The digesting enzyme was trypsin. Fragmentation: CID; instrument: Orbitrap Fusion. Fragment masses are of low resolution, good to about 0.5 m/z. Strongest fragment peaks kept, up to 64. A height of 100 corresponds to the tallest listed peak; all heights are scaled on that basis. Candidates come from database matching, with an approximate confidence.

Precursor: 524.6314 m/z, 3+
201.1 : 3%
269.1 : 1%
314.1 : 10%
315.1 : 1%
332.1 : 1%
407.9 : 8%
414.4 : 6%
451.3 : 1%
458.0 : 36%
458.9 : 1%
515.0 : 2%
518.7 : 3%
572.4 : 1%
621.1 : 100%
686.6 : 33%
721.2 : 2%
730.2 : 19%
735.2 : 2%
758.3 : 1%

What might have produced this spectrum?
ISMPDVDLHLK[+304.2071] [high]

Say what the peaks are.
201.1 b2
314.1 b3-H2O
332.1 b3
407.9 y4(2+)
414.4 y8(3+)
458.0 y9(3+)
515.0 y6(2+)
518.7 prec-H2O(3+)
621.1 y8(2+)
686.6 y9(2+)
730.2 y10(2+)
758.3 b7

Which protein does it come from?
Neuroblast differentiation-associated protein AHNAK (AHNAK, Q09666), residues 818 to 828.